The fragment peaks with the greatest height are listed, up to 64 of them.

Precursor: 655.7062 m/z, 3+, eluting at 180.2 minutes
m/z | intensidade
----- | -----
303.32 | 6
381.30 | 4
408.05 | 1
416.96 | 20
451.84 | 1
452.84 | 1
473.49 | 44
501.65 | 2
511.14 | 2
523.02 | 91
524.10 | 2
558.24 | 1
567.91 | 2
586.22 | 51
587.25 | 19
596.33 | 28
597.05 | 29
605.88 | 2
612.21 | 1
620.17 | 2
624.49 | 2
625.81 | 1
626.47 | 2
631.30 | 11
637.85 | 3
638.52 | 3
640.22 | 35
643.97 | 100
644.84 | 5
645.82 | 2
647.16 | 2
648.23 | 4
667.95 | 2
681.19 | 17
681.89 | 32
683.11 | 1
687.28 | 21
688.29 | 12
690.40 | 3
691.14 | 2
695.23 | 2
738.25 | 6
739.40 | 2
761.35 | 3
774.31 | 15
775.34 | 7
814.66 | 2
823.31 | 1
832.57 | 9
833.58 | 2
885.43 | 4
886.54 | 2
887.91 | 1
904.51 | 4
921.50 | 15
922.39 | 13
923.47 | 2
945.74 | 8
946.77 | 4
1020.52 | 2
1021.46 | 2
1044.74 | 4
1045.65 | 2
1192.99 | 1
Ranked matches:
1. [TMT6plex]-IASFIALVFSTPADQR: almost certain
PTMs: a TMT 6/10/11-plex tag on the N-terminus
Backbone bonds with an ion: 8 of 15
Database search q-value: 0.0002
Protein: 26S proteasome non-ATPase regulatory subunit 13 A (PAPYR_327, A0ABQ8UW10)
Neutral mass: 1964.097 Da
Stretches of unproven order: I1-I5, P12-D14, Q15-R16
Matched peaks: y2 303.32 | y5 586.22 | y6 687.28 | y7 774.31 | y8 921.50 | y9 1020.52 | y9^2+ 511.14 | b5 761.35 | b6 832.57 | b6^2+ 416.96 | b7 945.74 | b8 1044.74 | b8^2+ 523.02 | b9^2+ 596.33 | b10^2+ 640.22 | b11^2+ 690.40 | y8-NH3 904.51 | b11-H2O^2+ 681.89 | a3 473.49 | y5 isotope 587.25 | y7 isotope 775.34 | b6 isotope 833.58 | b7 isotope 946.77 | b8 isotope 1045.65

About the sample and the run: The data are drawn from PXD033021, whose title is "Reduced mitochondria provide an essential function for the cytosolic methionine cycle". Species: Paratrimastix pyriformis. Digestion enzyme: trypsin. Run on Orbitrap Fusion, fragmented with CID. Fragment tolerance: 0.5 m/z.